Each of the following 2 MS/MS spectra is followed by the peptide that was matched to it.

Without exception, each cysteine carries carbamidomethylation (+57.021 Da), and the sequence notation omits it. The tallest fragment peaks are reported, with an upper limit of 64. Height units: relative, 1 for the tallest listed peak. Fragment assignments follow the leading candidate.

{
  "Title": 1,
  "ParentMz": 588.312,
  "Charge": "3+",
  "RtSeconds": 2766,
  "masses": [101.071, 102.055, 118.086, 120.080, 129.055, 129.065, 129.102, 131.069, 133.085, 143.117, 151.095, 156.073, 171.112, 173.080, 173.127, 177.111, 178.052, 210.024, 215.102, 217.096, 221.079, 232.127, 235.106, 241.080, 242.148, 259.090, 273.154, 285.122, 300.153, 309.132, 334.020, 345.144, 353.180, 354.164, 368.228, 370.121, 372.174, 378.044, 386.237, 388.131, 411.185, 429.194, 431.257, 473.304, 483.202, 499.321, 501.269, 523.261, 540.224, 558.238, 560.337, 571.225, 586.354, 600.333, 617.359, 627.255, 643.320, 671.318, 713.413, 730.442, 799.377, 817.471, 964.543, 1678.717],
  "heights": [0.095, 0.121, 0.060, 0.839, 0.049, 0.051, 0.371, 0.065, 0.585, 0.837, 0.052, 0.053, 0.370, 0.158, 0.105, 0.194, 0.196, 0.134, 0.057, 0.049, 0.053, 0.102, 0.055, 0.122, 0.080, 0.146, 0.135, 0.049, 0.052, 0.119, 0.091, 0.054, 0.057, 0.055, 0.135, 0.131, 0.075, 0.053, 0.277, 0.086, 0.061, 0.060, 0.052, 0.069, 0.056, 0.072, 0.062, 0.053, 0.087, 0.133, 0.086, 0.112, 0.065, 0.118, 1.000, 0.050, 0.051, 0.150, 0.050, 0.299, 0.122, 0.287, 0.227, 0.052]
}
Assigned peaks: [(101.071, "imm Q"), (102.055, "imm E"), (118.086, "y1"), (120.080, "imm F"), (143.117, "a2"), (171.112, "b2"), (215.102, "y2-NH3"), (217.096, "internal FS-H2O"), (232.127, "y2"), (235.106, "internal FS"), (241.080, "internal EE-H2O"), (242.148, "internal LQ"), (259.090, "internal EE"), (273.154, "internal GSK"), (300.153, "b3"), (354.164, "internal LEE-H2O"), (370.121, "internal EEE-H2O"), (372.174, "internal LEE"), (386.237, "internal LGSK"), (388.131, "internal EEE"), (411.185, "b4-H2O"), (429.194, "b4"), (473.304, "y4"), (540.224, "b5-H2O"), (558.238, "b5"), (560.337, "y5"), (600.333, "y6-NH3"), (617.359, "y6"), (671.318, "b6"), (713.413, "y7-NH3"), (730.442, "y7"), (799.377, "b7"), (817.471, "y8"), (964.543, "y9")]
Peptide candidates:
* GLEEELQFSLGSKINV	very strong
Matched intensity: 67%

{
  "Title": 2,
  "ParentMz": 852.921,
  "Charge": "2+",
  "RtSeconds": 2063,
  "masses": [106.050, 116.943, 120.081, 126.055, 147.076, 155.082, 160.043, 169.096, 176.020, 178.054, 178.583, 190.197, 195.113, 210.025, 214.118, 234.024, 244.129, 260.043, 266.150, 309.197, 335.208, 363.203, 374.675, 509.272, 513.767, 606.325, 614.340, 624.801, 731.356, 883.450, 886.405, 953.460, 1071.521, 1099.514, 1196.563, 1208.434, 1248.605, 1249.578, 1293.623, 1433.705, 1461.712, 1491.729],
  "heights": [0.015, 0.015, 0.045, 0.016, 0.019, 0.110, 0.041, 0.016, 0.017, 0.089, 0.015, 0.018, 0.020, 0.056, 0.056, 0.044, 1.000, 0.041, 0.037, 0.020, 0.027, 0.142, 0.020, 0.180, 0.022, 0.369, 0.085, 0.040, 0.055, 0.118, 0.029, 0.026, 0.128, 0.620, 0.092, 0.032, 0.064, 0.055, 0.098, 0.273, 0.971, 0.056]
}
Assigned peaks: [(120.081, "imm F"), (147.076, "y2"), (155.082, "internal PG"), (169.096, "internal PA"), (195.113, "internal PP"), (214.118, "b2"), (244.129, "y3"), (266.150, "internal PPA"), (363.203, "internal PPPA"), (509.272, "y6"), (606.325, "y7"), (614.340, "b5"), (731.356, "b14++"), (883.450, "b8"), (1071.521, "a10"), (1099.514, "b10"), (1196.563, "b11"), (1293.623, "b12"), (1461.712, "b14"), (1491.729, "y15")]
Peptide candidates:
* VNPFRPGDSEPPPAPGA	very strong
Matched intensity: 81%

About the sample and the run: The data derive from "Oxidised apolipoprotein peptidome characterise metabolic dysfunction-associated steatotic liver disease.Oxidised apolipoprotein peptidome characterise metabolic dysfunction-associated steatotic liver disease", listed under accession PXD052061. The origin of the sample is Homo sapiens. Sample conditions: material: serum. Digestion: none; peptides measured without protease treatment. Data were collected on Q Exactive.